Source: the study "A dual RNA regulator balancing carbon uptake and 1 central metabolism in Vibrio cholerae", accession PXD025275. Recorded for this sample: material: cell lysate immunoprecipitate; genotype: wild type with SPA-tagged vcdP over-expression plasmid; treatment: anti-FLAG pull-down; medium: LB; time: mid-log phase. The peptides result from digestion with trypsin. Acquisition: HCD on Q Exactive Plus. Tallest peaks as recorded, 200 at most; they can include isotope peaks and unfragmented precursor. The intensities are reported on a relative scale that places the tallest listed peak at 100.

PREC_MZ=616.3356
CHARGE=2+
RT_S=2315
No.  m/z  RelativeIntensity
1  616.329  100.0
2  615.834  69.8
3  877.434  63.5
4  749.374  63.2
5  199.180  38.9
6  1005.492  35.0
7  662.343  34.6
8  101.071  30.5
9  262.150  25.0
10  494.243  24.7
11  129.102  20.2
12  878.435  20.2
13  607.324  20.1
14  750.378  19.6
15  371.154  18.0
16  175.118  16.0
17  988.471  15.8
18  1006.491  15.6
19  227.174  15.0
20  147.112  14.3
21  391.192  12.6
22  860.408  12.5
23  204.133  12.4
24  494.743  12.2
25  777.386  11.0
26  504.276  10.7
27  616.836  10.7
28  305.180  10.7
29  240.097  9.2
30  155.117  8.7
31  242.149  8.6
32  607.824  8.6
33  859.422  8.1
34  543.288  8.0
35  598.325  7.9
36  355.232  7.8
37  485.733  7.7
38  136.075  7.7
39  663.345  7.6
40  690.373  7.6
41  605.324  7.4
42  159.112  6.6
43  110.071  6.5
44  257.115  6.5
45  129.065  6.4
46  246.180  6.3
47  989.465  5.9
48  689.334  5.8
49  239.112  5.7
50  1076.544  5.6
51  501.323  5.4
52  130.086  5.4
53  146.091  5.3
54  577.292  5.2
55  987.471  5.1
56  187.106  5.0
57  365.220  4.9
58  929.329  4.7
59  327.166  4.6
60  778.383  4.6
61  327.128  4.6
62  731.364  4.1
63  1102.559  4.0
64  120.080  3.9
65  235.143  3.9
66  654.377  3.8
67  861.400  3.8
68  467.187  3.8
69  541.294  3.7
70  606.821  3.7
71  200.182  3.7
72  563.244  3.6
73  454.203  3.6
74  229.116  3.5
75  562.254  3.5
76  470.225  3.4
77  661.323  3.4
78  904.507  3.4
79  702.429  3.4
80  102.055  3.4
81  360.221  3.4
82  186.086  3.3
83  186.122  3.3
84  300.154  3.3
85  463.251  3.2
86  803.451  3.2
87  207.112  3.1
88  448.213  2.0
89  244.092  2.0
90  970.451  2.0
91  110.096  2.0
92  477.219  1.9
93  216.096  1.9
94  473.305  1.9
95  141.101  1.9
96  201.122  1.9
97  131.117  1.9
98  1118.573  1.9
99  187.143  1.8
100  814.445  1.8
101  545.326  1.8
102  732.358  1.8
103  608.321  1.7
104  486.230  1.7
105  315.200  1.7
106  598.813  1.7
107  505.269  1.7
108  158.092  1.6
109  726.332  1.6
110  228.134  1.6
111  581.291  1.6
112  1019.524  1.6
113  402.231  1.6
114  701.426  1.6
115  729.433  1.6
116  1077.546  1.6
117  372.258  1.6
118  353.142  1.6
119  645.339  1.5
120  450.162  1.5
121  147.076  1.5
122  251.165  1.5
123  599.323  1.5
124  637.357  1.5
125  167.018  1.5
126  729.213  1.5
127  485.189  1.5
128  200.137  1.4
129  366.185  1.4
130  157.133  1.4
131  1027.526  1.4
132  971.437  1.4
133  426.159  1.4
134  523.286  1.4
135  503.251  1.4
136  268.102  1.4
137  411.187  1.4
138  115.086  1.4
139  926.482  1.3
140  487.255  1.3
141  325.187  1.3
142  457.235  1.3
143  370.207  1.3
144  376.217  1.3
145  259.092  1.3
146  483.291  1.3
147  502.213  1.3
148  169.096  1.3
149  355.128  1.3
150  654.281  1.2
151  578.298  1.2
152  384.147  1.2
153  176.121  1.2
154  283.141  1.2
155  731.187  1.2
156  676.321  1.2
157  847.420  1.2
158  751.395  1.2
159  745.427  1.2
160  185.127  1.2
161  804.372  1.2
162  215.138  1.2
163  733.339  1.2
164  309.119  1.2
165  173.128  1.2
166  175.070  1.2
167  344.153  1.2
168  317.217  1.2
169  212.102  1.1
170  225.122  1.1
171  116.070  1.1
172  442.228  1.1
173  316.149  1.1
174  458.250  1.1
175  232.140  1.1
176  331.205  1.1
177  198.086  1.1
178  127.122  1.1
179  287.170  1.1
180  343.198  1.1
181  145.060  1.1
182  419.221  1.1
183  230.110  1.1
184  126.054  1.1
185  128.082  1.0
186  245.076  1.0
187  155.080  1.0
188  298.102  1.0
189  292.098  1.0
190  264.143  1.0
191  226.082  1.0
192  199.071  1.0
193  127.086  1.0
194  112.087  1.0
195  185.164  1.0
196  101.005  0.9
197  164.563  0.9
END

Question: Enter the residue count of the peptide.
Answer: It has 11 residues.

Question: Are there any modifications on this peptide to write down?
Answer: No, nothing to report.

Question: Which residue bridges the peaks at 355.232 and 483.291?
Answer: The residue mass of glutamine (Q) is 128.059, which matches the gap of 128.059.

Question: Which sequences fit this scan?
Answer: LLQQSGTLESR [very high]

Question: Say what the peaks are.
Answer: 101.07 -> Q immonium, 102.06 -> E immonium, 112.09 -> R-NH3 immonium, 145.06 -> int. SG, 158.09 -> y1-NH3+, 175.12 -> y1+, 176.12 -> y1+ isotope, 187.14 -> int. TL-CO, 198.09 -> int. QS-H2O, 199.18 -> a2+, 200.18 -> a2+ isotope, 215.14 -> int. TL, 216.10 -> int. QS, 227.17 -> b2+, 242.15 -> int. LQ, 262.15 -> y2+, 344.15 -> int. QQS, 355.23 -> b3+, 366.19 -> y7-H2O++, 370.21 -> int. LQQ, 391.19 -> y3+, 457.24 -> int. LQQS, 483.29 -> b4+, 494.24 -> y9-H2O++, 494.74 -> y9-H2O++ isotope, 503.25 -> y9++, 504.28 -> y4+, 605.32 -> y5+, 607.32 -> precursor-H2O++, 607.82 -> precursor-H2O++ isotope, 608.32 -> precursor-H2O++ 2nd isotope, 616.33 -> precursor++, 616.84 -> precursor++ isotope, 662.34 -> y6+, 663.35 -> y6+ isotope, 731.36 -> y7-H2O+, 749.37 -> y7+, 750.38 -> y7+ isotope, 859.42 -> y8-H2O+, 860.41 -> y8-NH3+, 877.43 -> y8+, 878.44 -> y8+ isotope, 987.47 -> y9-H2O+, 988.47 -> y9-NH3+, 1005.49 -> y9+, 1006.49 -> y9+ isotope, 1118.57 -> y10+